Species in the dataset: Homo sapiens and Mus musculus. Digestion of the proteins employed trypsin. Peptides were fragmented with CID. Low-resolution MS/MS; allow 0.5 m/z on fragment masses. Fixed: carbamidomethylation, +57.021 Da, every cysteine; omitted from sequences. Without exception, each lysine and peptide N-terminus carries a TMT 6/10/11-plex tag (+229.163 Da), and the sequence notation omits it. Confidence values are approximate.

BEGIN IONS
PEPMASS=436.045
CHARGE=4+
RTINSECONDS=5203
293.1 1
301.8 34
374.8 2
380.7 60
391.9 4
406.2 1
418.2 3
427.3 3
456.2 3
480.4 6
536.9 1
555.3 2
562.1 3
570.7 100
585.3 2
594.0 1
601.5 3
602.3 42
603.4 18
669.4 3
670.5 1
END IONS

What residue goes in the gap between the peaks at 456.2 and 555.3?
Between the peaks lies a gap of 99.1, matching valine (V), for which the residue mass is 99.1.

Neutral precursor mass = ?
From (m/z − 1.00728) × 4 we get 1740.151 Da.

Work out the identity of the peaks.
602.3 is y3; 301.8 is y3 2+; 480.4 is y4 2+; 456.2 is b2; 555.3 is b3; 669.4 is b4; 391.9 is b5 2+; 570.7 is b6 2+; 603.4 is y3 M+1; 670.5 is b4 M+1

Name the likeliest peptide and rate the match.
LIVNLKPEK (prob. 99%)

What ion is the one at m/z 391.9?
The signal at m/z 391.9 corresponds to b5 2+, namely the first 5 residues (LIVNL), charge 2+.

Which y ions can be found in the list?
y3 and y4.

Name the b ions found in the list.
b2, b3, b4, b5 and b6.